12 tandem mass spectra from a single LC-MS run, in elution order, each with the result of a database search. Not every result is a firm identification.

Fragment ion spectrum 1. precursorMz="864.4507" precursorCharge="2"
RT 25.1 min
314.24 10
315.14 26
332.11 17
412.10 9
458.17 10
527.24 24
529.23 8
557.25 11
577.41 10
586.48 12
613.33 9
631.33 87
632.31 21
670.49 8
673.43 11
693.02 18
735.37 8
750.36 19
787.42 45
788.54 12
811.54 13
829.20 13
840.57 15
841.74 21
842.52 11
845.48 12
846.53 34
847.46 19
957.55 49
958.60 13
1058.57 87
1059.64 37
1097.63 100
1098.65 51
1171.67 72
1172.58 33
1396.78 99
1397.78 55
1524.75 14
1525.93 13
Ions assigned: none made
Peptide matches: no confident match

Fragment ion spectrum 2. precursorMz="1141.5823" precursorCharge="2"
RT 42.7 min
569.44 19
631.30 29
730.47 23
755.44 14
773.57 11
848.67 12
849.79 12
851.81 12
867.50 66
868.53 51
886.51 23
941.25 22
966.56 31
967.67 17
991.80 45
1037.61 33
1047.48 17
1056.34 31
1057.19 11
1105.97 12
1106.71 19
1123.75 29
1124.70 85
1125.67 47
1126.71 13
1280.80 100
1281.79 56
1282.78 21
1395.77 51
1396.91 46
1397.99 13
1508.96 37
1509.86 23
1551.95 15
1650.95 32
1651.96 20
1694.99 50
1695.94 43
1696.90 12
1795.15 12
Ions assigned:
- b(6)-H2O, 569.44
- y(6), 631.30
- y(7), 730.47
- b(8)-H2O, 755.44
- b(8), 773.57
- y(8), 867.50
- b(9), 886.51
- y(19)^2, 941.25
- y(9), 966.56
- y(9) 13C, 967.67
- y(20)^2, 991.80
- y(10), 1037.61
- y(21)^2, 1056.34
- y(22)^2, 1105.97
- y(11)-H2O, 1106.71
- y(11), 1124.70
- y(11) 13C, 1125.67
- y(13), 1280.80
- y(13) 13C, 1281.79
- y(14), 1395.77
- y(14) 13C, 1396.91
- y(15), 1508.96
- y(15) 13C, 1509.86
- b(16), 1551.95
- b(17), 1650.95
- b(17) 13C, 1651.96
- y(17), 1694.99
- y(17) 13C, 1695.94
Peptide matches:
1) AVETSVGELDGVSAVHVNLEAGK as its M+1 isotope [0.60]
2) other [0.40]

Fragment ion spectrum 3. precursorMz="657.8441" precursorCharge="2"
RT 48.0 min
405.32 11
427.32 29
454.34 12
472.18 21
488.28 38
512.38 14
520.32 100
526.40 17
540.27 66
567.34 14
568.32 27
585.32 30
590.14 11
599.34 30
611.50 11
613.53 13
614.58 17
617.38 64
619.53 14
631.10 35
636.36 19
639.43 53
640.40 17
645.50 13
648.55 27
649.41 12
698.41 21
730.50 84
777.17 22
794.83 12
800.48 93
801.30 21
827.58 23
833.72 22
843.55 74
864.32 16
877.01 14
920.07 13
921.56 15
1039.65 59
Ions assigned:
- b(4), 472.18
- y(4), 488.28
- y(9)^2, 520.32
- b(5)-H2O, 567.34
- b(5)-NH3, 568.32
- b(5), 585.32
- y(5), 617.38
- b(6), 698.41
- y(6), 730.50
- b(7), 827.58
- y(7), 843.55
- y(9), 1039.65
Peptide matches:
1) C(cam)N(deam)PVLLEPIMK [0.99]
Mods: carbamidomethylation on C1 and deamidation on N2
Precursor error: +1.0 ppm
Explained intensity: 46%
Backbone bonds with an ion: 5 of 10

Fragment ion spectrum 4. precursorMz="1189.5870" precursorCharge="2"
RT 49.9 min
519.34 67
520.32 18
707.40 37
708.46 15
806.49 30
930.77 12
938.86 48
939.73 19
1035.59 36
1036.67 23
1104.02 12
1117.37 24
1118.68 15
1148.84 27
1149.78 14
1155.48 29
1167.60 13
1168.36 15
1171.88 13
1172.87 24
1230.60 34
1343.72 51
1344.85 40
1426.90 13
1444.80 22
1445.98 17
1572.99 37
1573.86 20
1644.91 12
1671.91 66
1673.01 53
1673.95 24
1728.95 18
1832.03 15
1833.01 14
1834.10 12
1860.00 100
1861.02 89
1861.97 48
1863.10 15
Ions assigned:
- y(4), 519.34
- y(4) 13C, 520.32
- y(6), 707.40
- y(6) 13C, 708.46
- y(7), 806.49
- b(17)^2, 930.77
- y(16)^2, 938.86
- y(9), 1035.59
- y(9) 13C, 1036.67
- y(19)^2, 1104.02
- y(10), 1148.84
- y(10) 13C, 1149.78
- b(11), 1230.60
- b(12), 1343.72
- b(12) 13C, 1344.85
- b(13)-H2O, 1426.90
- b(13), 1444.80
- b(13) 13C, 1445.98
- b(14), 1572.99
- b(14) 13C, 1573.86
- b(15), 1671.91
- b(15) 13C, 1673.01
- b(16), 1728.95
- b(17), 1860.00
- b(17) 13C, 1861.02
Peptide matches:
1) TANTDEEARELLTQVGMPFQK [0.99]
Mods: none
Precursor error: +0.5 ppm
Explained intensity: 76%
Backbone bonds with an ion: 9 of 20
Cleavage: one end was not made by the enzyme

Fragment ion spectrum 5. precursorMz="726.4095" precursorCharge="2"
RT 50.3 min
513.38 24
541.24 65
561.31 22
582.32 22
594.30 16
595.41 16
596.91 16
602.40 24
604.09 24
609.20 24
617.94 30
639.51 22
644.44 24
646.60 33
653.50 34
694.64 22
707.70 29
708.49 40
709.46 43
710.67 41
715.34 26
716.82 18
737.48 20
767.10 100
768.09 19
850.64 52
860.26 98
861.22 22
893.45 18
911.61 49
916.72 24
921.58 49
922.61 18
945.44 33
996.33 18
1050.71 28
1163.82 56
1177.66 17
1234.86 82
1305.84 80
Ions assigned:
- a(5) or y(5)-H2O, 513.38
- b(5), 541.24
- y(6), 602.40
- b(12)^2, 617.94
- b(13)^2, 653.50
- y(7), 715.34
- b(7), 737.48
- b(8), 850.64
- y(9), 911.61
- b(9), 921.58
- b(9) 13C, 922.61
- b(10), 1050.71
- b(11), 1163.82
- b(12), 1234.86
- b(13), 1305.84
Peptide matches:
1) KPDSLPVLAELAAQ [0.99]
Mods: none
Precursor error: +0.9 ppm
Explained intensity: 46%
Backbone bonds with an ion: 8 of 13
Cleavage: one end was not made by the enzyme

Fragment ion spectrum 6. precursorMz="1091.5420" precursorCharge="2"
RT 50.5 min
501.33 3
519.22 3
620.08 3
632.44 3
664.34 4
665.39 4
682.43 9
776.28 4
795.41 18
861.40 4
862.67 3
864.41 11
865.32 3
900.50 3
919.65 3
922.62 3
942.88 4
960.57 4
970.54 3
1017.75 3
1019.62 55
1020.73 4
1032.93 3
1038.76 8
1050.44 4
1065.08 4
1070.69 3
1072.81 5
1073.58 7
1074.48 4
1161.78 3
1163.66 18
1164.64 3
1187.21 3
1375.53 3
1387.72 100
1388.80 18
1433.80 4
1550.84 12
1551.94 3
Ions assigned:
- b(4)-H2O, 501.33
- b(4), 519.22
- b(5), 632.44
- y(5), 665.39
- b(6), 795.41
- a(7), 864.41
- y(8), 922.62
- y(17)^2, 970.54
- y(9), 1019.62
- y(9) 13C, 1020.73
- y(10)-NH3, 1073.58
- y(10)-NH3 13C, 1074.48
- y(11), 1161.78
- b(10), 1163.66
- b(10) 13C, 1164.64
- y(13), 1387.72
- y(13) 13C, 1388.80
- y(14), 1550.84
- y(14) 13C, 1551.94
Peptide matches:
1) IEFELYPEAAPGTVANFE(cam)K [0.65]
2) other [0.35]

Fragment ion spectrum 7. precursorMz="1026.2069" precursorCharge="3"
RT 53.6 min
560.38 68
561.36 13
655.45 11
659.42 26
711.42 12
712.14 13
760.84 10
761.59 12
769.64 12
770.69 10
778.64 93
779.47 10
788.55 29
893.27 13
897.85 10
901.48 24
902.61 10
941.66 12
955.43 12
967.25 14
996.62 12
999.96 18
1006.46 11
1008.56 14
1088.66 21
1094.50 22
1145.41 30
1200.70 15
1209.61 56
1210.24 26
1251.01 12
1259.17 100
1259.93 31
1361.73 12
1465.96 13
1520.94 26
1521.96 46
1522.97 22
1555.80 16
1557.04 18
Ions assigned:
- y(5), 560.38
- y(5) 13C, 561.36
- b(12)^2, 655.45
- y(6), 659.42
- b(13)^2, 712.14
- b(14)^2, 761.59
- y(14)-H2O^2, 769.64
- y(14)^2, 778.64
- y(7), 788.55
- y(8), 901.48
- y(8) 13C, 902.61
- b(20)^2, 1088.66
- b(21)^2, 1145.41
- y(11), 1200.70
- b(22)^2, 1209.61
- b(23)^2, 1259.17
- b(27)^2, 1465.96
- b(14), 1521.96
- b(14) 13C, 1522.97
- y(14), 1555.80
Peptide matches:
1) LVLN(deam)VGYSHPVEIVPEEGIEIEVPSQTK [0.75]
2) other [0.25]

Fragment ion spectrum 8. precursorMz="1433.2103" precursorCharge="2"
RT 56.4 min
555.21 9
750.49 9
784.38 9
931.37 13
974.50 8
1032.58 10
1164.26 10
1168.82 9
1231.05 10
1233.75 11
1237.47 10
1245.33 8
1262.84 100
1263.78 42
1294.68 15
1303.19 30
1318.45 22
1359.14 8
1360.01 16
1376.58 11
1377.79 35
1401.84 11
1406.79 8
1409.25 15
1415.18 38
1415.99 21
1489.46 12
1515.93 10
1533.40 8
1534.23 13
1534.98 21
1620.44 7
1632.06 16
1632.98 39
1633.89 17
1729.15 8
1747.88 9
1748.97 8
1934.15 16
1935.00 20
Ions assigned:
- b(5)-NH3, 555.21
- b(7), 784.38
- b(8), 931.37
- y(12), 1262.84
- y(12) 13C, 1263.78
- y(25)^2, 1318.45
- b(26)^2 or y(13)-H2O, 1360.01
- y(13), 1377.79
- y(15)-H2O, 1515.93
- y(16), 1632.98
- y(16) 13C, 1633.89
- y(17), 1747.88
- y(17) 13C, 1748.97
- y(19), 1934.15
- y(19) 13C, 1935.00
Peptide matches:
1) NDENVLVFGEDVGVN(deam)GGVFRATEGLQK as its M+1 isotope [0.85]
2) other [0.15]
Mods: deamidation on N15
Explained intensity: 53%
Backbone bonds with an ion: 7 of 26

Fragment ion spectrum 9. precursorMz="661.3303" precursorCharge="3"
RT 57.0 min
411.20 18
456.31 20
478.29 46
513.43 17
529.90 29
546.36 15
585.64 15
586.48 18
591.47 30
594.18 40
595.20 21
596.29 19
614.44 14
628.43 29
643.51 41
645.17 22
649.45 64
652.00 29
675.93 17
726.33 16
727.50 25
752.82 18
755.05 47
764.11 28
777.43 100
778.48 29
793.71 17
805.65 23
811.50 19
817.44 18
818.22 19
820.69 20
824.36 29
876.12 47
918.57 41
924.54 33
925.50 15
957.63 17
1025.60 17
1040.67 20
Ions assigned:
- b(4), 456.31
- y(4), 478.29
- y(9)^2 or b(5), 513.43
- b(10)^2, 529.90
- y(5), 591.47
- b(6), 614.44
- y(11)^2, 628.43
- b(12)-H2O^2, 652.00
- y(12)-H2O^2, 675.93
- b(7), 727.50
- y(14)^2, 764.11
- y(7), 777.43
- y(7) 13C, 778.48
- b(8)-NH3 or y(15)-H2O^2, 811.50
- b(15)^2, 817.44
- y(15)^2, 820.69
- b(17)^2, 918.57
- y(8), 924.54
- y(8) 13C, 925.50
- b(9), 957.63
- y(9), 1025.60
Peptide matches:
1) VN(deam)QIGTLTETFDAIEMAK [0.55]
2) VNQ(deam)IGTLTETFDAIEMAK [0.40]

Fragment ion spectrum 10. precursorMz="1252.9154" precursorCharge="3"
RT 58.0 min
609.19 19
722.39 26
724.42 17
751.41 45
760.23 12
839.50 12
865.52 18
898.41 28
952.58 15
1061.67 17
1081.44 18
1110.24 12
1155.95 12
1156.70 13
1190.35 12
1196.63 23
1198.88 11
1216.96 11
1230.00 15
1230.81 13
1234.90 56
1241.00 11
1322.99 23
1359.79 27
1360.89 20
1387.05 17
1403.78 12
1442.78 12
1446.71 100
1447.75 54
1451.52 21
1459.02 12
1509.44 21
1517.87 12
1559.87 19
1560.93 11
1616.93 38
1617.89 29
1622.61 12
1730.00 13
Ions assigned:
- y(5) or b(6)-H2O, 609.19
- b(7)-H2O, 722.39
- y(6), 724.42
- y(7), 839.50
- y(15)^2, 865.52
- y(8), 952.58
- b(19)-H2O^2, 1061.67
- y(9), 1081.44
- b(21)^2, 1155.95
- b(22)-H2O^2, 1190.35
- y(10), 1196.63
- y(23)^2, 1322.99
- y(11), 1359.79
- y(11) 13C, 1360.89
- y(24)^2, 1387.05
- y(12), 1446.71
- y(12) 13C, 1447.75
- y(25)^2, 1451.52
- y(13), 1559.87
- y(13) 13C, 1560.93
- y(14), 1616.93
- y(14) 13C, 1617.89
- y(15), 1730.00
Peptide matches:
1) EPTADLLDEKPQQSDETELGISYDEIDDYLEGK as its M+1 isotope [0.60]
2) EPTADLLDEKPQQ(deam)SDETELGISYDEIDDYLEGK [0.15]
3) EPTADLLDEKPQ(deam)QSDETELGISYDEIDDYLEGK [0.15]
4) other [0.10]

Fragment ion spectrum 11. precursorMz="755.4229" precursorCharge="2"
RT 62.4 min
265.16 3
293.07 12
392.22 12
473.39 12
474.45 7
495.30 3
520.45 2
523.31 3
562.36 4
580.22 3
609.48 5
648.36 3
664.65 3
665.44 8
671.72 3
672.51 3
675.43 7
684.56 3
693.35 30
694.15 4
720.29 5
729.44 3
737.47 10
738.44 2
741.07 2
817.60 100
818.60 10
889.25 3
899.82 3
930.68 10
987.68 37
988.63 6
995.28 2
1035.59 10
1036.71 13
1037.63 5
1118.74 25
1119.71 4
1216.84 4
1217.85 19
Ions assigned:
- a(2), 265.16
- b(2), 293.07
- b(3), 392.22
- a(4), 495.30
- y(4), 520.45
- b(4), 523.31
- b(5)-H2O, 562.36
- b(5), 580.22
- y(11)^2, 609.48
- b(6)-H2O, 675.43
- b(6), 693.35
- b(6) 13C, 694.15
- y(7), 817.60
- y(7) 13C, 818.60
- y(8), 930.68
- y(9), 987.68
- y(9) 13C, 988.63
- y(10), 1118.74
- y(10) 13C, 1119.71
- b(11), 1216.84
- y(11), 1217.85
Peptide matches:
1) YQ(deam)VMGIPSLLIFK [0.98]
Mods: deamidation on Q2
Precursor error: -0.0 ppm
Explained intensity: 75%
Backbone bonds with an ion: 7 of 12

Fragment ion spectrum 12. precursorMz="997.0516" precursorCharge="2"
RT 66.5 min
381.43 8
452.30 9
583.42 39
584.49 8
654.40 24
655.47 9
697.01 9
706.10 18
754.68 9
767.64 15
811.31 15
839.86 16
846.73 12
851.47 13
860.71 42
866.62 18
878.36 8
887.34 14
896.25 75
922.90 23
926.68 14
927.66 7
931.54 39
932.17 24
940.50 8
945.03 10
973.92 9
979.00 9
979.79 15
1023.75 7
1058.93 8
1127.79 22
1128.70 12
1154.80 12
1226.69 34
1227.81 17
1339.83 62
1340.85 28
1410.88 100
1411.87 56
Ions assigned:
- y(6), 583.42
- y(6) 13C, 584.49
- y(7), 654.40
- y(7) 13C, 655.47
- b(15)^2, 706.10
- b(16)^2, 754.68
- y(8), 767.64
- b(18)^2, 860.71
- y(9), 866.62
- b(19)^2, 896.25
- b(20)^2, 931.54
- y(10), 979.79
- b(12), 1127.79
- b(12) 13C, 1128.70
- b(13), 1226.69
- b(13) 13C, 1227.81
- b(14), 1339.83
- b(14) 13C, 1340.85
- b(15), 1410.88
- b(15) 13C, 1411.87
Peptide matches:
1) HSTGGVGDTTTLVLAPLVAAL [0.99]
Mods: none
Precursor error: -0.3 ppm
Explained intensity: 73%
Backbone bonds with an ion: 9 of 20
Cleavage: one end was not made by the enzyme

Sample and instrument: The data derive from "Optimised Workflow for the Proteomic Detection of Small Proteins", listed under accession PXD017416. Source species: Bacillus subtilis subsp. subtilis str. 168. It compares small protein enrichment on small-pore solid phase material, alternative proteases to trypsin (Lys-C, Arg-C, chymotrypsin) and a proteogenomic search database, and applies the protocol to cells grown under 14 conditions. Sample conditions: strain: 168 trp+; material: cells (intracellular proteins); extract: Lys-C digest; method: LTQ Orbitrap Elite, CID. Peptides were produced with trypsin as the protease. Fragmentation used: CID. Low-resolution MS/MS; allow 0.5 m/z on fragment masses.